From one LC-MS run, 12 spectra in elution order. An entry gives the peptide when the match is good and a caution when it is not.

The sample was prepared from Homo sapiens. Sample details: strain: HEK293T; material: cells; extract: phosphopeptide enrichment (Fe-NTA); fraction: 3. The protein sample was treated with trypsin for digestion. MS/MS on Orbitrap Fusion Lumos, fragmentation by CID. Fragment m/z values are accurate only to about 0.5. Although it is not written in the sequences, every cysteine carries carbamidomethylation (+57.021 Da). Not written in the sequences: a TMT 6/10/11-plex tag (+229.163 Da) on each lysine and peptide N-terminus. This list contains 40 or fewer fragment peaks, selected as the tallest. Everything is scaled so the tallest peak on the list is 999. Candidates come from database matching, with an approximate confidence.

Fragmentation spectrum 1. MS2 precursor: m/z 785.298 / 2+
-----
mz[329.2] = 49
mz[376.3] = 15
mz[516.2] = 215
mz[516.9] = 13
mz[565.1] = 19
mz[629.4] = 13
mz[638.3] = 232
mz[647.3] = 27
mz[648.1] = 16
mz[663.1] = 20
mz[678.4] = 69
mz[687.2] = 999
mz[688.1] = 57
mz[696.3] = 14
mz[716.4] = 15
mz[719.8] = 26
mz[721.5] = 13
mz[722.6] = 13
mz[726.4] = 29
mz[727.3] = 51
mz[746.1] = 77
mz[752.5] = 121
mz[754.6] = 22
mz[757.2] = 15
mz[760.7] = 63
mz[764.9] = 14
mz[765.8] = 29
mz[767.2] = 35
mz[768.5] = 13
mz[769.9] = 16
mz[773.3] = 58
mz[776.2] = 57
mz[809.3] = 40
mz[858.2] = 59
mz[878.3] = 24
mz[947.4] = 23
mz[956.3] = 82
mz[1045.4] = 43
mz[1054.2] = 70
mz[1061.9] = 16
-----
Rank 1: GNDPLT[Phospho]S[Phospho]S[Phospho]PGR (75%) / none of these (25%)
Fragment assignments: 516.2 = b3, 956.3 = y8-98, 746.1 = y6-98, 1054.2 = y8, 776.2 = parent-18(2+), 329.2 = y3, 809.3 = b6-98, 726.4 = b5, 663.1 = y5, 565.1 = y5-98

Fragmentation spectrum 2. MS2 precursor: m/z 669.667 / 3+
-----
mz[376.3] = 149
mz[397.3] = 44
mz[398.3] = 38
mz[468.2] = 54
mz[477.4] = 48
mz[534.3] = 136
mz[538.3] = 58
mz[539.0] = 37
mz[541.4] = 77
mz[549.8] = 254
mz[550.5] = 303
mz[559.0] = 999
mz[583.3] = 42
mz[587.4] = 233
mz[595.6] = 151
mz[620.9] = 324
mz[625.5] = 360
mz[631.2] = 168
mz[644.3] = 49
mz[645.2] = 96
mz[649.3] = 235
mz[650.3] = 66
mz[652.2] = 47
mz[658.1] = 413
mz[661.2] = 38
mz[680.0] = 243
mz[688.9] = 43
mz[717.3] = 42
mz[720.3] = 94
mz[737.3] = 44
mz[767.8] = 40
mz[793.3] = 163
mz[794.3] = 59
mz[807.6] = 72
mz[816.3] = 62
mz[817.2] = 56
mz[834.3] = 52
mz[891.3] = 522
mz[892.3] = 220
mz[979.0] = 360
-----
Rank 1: PASAS[Phospho]PAPNANADGTK (90%) / PAS[Phospho]ASPAPNANADGTK (10%)
Too few site-determining ions to place the modification firmly.
Mods: phosphorylation on S5
Theoretical neutral mass: 2005.9876 Da
Bonds covered: 7 of 15
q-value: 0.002
Order not fixed by the main ion series: P1-A7, P8-A10
Fragment assignments (best match): 559.0 = y9(2+), 891.3 = b7, 549.8 = y9-18(2+), 680.0 = b12(2+), 649.3 = y4, 587.4 = b10(2+), 892.3 = b7+i, 631.2 = b12-98(2+) or y4-18, 793.3 = b7-98, 595.6 = b11-98(2+), 376.3 = y1, 534.3 = y3, 720.3 = y5, 650.3 = y4+i, 794.3 = b7-98+i, 834.3 = y6, 644.3 = b11(2+), 477.4 = y2, 737.3 = b13(2+)

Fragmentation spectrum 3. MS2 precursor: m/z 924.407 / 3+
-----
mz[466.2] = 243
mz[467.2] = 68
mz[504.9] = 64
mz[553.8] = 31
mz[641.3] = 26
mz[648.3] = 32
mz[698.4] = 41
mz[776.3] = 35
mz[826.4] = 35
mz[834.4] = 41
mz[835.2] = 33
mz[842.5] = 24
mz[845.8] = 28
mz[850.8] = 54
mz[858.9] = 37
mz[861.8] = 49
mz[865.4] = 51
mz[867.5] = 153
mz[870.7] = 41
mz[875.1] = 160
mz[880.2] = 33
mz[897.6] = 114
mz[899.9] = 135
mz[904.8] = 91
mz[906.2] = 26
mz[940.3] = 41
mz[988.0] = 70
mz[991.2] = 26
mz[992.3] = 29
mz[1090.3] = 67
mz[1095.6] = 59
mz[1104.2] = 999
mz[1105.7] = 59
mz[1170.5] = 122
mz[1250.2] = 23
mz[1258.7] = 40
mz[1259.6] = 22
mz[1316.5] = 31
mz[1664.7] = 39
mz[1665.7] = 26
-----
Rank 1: SENSEDGAAWMQEPGRYS[Phospho]PPPR picked at isotope +1 (90%)
Mods: phosphorylation on S18
Theoretical neutral mass: 2769.2057 Da
Bonds covered: 6 of 21
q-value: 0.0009
Order not fixed by the main ion series: S1-E5, G7-A9, W10-E13, P14-R16, Y17-S18, P19-R22
Fragment assignments: 1104.2 = b18-98(2+), 466.2 = y4, 867.5 = y14-18(2+), 988.0 = b16(2+), 467.2 = y4+i, 1090.3 = b9, 504.9 = y9-98(2+), 698.4 = y6-98, 940.3 = y16(2+), 1664.7 = b13, 776.3 = b5, 553.8 = y9(2+), 992.3 = y8-17, 1665.7 = b13+i

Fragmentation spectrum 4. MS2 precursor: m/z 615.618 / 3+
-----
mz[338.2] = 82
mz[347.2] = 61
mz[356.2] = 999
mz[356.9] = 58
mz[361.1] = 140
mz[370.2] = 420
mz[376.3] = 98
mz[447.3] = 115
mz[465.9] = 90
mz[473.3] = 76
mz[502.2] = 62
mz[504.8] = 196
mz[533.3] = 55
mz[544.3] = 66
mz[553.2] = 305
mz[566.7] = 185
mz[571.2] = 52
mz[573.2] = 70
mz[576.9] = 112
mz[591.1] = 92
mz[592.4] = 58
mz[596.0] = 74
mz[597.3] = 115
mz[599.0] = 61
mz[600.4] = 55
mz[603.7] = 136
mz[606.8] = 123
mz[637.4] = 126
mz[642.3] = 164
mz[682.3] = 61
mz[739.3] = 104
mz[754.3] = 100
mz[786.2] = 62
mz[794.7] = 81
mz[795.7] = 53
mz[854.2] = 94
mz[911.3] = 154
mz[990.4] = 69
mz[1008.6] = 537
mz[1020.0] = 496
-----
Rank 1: ETLS[Phospho]PPGN[Deamidated]GCAIYR (30%) / none of these (70%)
Fragment assignments: 1008.6 = y9, 370.2 = y6(2+), 553.2 = y10(2+), 504.8 = y9(2+) or b8-98(2+), 642.3 = b4-98, 911.3 = y8, 447.3 = b7-98(2+), 739.3 = y6, 754.3 = b12(2+), 854.2 = y7, 338.2 = y2, 682.3 = y5, 533.3 = b9-98(2+)

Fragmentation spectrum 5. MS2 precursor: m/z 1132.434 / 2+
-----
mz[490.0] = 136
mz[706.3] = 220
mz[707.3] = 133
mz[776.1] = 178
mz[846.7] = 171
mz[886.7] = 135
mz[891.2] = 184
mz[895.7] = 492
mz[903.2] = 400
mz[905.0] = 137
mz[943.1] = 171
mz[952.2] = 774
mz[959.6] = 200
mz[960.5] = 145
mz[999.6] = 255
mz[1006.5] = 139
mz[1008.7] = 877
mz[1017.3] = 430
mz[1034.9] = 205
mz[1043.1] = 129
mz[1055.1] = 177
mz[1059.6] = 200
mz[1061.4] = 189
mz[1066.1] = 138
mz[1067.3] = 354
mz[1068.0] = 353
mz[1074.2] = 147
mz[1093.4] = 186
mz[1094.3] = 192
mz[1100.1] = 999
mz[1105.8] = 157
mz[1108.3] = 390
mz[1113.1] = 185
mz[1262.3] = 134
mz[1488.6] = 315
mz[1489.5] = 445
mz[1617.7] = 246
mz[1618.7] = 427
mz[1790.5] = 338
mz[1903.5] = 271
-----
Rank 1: MESEGGADDS[Phospho]AEEGDLLDD (90%)
Mods: phosphorylation on S10
Theoretical neutral mass: 2262.8562 Da
Bonds covered: 8 of 18
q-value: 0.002
Order not fixed by the main ion series: S3-E4, G5-A7, D9-A11, G14-D19
Fragment assignments: 1488.6 = b12, 1903.5 = y18, 1617.7 = b13, 706.3 = b4, 1093.4 = a9, 891.2 = b7, 776.1 = y7, 1006.5 = b8, 905.0 = y8, 490.0 = b2, 707.3 = b4+i

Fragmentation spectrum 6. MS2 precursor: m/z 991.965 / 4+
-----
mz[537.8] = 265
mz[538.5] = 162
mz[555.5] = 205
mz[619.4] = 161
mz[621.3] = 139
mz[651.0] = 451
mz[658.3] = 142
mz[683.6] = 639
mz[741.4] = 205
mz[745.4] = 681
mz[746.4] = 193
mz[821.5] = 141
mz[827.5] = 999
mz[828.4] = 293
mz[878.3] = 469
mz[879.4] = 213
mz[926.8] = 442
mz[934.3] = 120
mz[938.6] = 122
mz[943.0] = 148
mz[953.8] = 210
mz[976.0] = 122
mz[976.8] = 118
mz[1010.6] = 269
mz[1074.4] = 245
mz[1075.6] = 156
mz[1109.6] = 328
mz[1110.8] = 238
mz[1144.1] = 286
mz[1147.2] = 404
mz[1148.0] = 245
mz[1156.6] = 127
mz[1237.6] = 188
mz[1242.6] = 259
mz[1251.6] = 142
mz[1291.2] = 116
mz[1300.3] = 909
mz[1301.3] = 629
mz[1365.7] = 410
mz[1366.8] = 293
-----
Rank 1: VEEASPPAVQQPTDPAS[Phospho]PTVATT[Phospho]PEPVGSDAGDK picked at isotope +1 (45%) / VEEASPPAVQQPT[Phospho]DPASPTVATT[Phospho]PEPVGSDAGDK picked at isotope +1 (10%) / VEEASPPAVQQPTDPAS[Phospho]PTVAT[Phospho]TPEPVGSDAGDK picked at isotope +1 (10%) / VEEASPPAVQQPTDPAS[Phospho]PT[Phospho]VATTPEPVGSDAGDK picked at isotope +1 (10%) / none of these (25%)
Too few site-determining ions to place the modification firmly.
Fragment assignments (best match): 827.5 = y14(2+), 1300.3 = y23(2+), 745.4 = b5, 683.6 = b11(2+), 878.3 = y7, 651.0 = y11(2+), 1365.7 = b11, 1147.2 = b20-18(2+), 1109.6 = b9, 1366.8 = b11+i, 1010.6 = b8 or y18-98(2+), 537.8 = y9(2+), 1074.4 = y9, 879.4 = y7+i, 555.5 = b9(2+), 741.4 = y12(2+), 746.4 = b5+i, 1237.6 = b10, 619.4 = y4, 1075.6 = y9+i, 658.3 = b4, 1251.6 = y22(2+), 821.5 = y6, 976.0 = y17(2+), 1291.2 = y23-18(2+)

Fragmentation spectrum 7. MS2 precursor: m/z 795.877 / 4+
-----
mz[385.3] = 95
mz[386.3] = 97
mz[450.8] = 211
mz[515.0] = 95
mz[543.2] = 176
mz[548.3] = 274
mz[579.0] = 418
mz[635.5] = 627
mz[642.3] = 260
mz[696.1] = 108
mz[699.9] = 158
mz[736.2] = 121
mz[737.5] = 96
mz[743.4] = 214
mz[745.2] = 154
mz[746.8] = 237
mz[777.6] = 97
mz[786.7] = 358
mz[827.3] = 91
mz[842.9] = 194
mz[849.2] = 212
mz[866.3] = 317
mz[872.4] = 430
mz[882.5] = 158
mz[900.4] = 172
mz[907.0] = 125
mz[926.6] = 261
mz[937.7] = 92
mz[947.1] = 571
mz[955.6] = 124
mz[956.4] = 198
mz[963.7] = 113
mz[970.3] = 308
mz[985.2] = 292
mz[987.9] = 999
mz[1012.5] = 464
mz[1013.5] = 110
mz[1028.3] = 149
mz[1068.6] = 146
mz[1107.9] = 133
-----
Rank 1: VVDVEEQQLEES[Phospho]GPHDLTETSYLPR picked at isotope +1 (75%) / VVDVEEQQLEESGPHDLT[Phospho]ETSYLPR picked at isotope +1 (15%)
Too few site-determining ions to place the modification firmly.
Fragment assignments (best match): 635.5 = y5 or b9(2+), 1012.5 = y17(2+), 579.0 = b8(2+), 548.3 = y4, 642.3 = b4, 743.4 = y13(2+) or a5, 543.2 = b3, 900.4 = b6, 882.5 = y15-18(2+) or b6-18, 907.0 = y16-98(2+), 736.2 = y6, 385.3 = y3, 827.3 = b13-98(2+) or y14(2+)

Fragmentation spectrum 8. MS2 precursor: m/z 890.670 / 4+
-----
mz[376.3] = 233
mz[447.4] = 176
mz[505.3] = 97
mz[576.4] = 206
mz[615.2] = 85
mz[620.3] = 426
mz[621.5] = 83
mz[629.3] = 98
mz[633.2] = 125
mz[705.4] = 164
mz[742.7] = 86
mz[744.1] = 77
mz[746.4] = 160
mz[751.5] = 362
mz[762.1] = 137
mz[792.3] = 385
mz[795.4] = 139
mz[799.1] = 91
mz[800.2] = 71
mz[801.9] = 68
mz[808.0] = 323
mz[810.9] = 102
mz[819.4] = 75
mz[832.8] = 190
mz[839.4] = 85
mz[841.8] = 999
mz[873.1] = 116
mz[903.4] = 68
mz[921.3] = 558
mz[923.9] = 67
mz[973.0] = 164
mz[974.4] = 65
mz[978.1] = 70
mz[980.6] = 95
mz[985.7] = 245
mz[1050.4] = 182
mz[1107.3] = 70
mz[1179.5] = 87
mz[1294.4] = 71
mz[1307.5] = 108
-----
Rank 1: SQALGNQNSENEILLEGDDDTLS[Phospho]SVDEK picked at isotope +1 (30%) / SQALGNQNSENEILLEGDDDTLSS[Phospho]VDEK picked at isotope +1 (30%) / SQALGNQNSENEILLEGDDDT[Phospho]LSSVDEK picked at isotope +1 (20%) / none of these (20%)
Too few site-determining ions to place the modification firmly.
Fragment assignments (best match): 921.3 = b15(2+), 620.3 = y3, 751.5 = b12(2+), 808.0 = b13(2+), 985.7 = b16(2+), 376.3 = y1, 973.0 = y15(2+), 746.4 = y12-98(2+), 795.4 = y12(2+), 810.9 = y13-98(2+), 629.3 = b4, 505.3 = y2, 980.6 = y16-98(2+), 621.5 = y3+i, 923.9 = y15-98(2+)

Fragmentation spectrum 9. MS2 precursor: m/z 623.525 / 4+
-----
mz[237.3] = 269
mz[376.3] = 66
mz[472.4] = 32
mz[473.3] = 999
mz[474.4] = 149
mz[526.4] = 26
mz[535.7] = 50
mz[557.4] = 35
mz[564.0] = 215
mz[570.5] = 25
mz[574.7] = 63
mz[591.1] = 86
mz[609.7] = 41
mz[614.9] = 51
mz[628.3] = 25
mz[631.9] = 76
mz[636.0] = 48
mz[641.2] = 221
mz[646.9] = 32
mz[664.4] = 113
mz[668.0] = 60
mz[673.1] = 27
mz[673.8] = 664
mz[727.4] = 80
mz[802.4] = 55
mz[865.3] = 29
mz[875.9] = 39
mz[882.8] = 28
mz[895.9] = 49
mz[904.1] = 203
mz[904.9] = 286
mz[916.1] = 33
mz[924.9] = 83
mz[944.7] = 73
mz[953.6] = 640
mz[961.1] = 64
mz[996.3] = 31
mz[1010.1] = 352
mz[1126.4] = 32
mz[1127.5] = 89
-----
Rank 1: VVEAVNS[Phospho]DS[Phospho]DS[Phospho]EFGIPK (85%) / none of these (15%)
Mods: phosphorylation on S7, phosphorylation on S9 and phosphorylation on S11
Theoretical neutral mass: 2490.0775 Da
Bonds covered: 7 of 16
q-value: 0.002
Order not fixed by the main ion series: V1-E3, N6-F13
Fragment assignments: 473.3 = y2, 953.6 = b14(2+), 1010.1 = b15(2+), 904.9 = b14-98(2+), 237.3 = y2(2+), 474.4 = y2+i, 924.9 = b13(2+), 727.4 = b5, 376.3 = y1, 961.1 = b15-98(2+), 802.4 = b12-98(2+), 636.0 = y9-98(2+), 875.9 = b13-98(2+), 557.4 = b3, 882.8 = y12(2+), 628.3 = b4

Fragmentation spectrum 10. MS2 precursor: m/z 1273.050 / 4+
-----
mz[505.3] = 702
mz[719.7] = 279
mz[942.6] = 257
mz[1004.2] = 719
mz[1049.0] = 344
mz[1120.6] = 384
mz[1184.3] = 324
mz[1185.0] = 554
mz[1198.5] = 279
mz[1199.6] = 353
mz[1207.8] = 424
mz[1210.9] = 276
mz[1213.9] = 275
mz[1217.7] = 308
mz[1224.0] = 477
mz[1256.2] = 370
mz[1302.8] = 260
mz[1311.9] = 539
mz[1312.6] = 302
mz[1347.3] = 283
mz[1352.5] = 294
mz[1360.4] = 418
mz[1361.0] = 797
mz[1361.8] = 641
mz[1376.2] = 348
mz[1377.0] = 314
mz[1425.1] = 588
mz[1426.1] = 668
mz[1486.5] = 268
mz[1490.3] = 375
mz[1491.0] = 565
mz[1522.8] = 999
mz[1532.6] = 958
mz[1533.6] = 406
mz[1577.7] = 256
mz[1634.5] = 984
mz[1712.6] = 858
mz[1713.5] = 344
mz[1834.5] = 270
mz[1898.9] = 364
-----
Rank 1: NVS[Phospho]YKEDDDFETDS[Phospho]DDLIEMTGEGVDEQQDNSETIEK picked at isotope +2 (45%) / NVSYKEDDDFET[Phospho]DS[Phospho]DDLIEMTGEGVDEQQDNSETIEK picked at isotope +2 (15%) / NVS[Phospho]YKEDDDFET[Phospho]DSDDLIEMTGEGVDEQQDNSETIEK picked at isotope +2 (5%) / NVSY[Phospho]KEDDDFETDS[Phospho]DDLIEMTGEGVDEQQDNSETIEK picked at isotope +2 (5%) / none of these (30%)
Too few site-determining ions to place the modification firmly.
Fragment assignments (best match): 1634.5 = b23(2+), 1712.6 = b25(2+), 1361.0 = b18(2+), 1004.2 = y16(2+), 505.3 = y2, 1425.1 = b19(2+), 1491.0 = b20(2+), 1185.0 = y19(2+), 1311.9 = b18-98(2+), 1376.2 = b19-98(2+), 1049.0 = b13(2+), 1352.5 = b18-17(2+) or b31-98(3+), 719.7 = y4, 1198.5 = b16-98(2+), 1834.5 = b27(2+), 942.6 = b12-98(2+)

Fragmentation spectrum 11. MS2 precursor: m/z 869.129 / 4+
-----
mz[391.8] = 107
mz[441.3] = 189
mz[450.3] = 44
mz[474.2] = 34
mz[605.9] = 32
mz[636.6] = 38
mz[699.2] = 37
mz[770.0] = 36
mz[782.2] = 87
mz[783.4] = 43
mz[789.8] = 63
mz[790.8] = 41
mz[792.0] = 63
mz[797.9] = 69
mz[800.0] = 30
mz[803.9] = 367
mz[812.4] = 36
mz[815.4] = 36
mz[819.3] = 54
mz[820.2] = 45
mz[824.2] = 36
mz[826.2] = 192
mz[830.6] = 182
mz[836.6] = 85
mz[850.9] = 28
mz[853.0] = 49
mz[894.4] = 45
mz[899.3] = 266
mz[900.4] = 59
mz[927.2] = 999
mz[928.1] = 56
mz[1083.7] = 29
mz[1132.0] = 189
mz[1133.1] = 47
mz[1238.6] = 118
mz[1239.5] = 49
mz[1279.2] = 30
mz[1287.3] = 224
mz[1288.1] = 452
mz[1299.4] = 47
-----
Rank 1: DEPQTVPDVPSFGES[Phospho]PPLS[Phospho]PIDMDTQER picked at isotope +1 (65%) / DEPQTVPDVPS[Phospho]FGESPPLS[Phospho]PIDMDTQER picked at isotope +1 (20%) / none of these (15%)
Too few site-determining ions to place the modification firmly.
Fragment assignments (best match): 899.3 = b6 or b15-98(2+), 1287.3 = y22(2+), 1132.0 = y19(2+), 1238.6 = y22-98(2+), 789.8 = y13(2+), 894.4 = y7, 699.2 = b4, 474.2 = b2

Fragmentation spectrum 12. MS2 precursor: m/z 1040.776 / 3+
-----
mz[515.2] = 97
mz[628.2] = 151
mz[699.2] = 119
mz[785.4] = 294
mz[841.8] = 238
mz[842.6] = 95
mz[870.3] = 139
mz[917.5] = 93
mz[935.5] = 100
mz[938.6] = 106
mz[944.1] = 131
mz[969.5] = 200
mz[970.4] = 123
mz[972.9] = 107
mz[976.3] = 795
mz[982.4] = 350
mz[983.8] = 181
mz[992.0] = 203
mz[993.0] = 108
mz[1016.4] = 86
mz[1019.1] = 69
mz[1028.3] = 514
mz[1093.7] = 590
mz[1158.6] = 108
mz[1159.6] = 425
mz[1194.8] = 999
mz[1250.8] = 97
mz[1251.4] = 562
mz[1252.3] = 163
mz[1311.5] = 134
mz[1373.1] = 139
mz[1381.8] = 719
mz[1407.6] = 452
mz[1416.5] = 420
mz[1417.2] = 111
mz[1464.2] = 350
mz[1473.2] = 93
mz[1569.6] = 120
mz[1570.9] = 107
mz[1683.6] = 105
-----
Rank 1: ALGGEDS[Phospho]ENEEELGDEAMMALDQSLAS (60%) / none of these (40%)
Fragment assignments: 1194.8 = b20(2+), 1381.8 = y13, 1093.7 = b18(2+), 1251.4 = b21(2+), 1028.3 = b17(2+), 1416.5 = b24(2+), 785.4 = b12(2+), 841.8 = b13(2+), 870.3 = b14(2+), 1311.5 = b10, 1569.6 = b12, 935.5 = y9, 917.5 = y9-18, 1019.1 = b17-18(2+)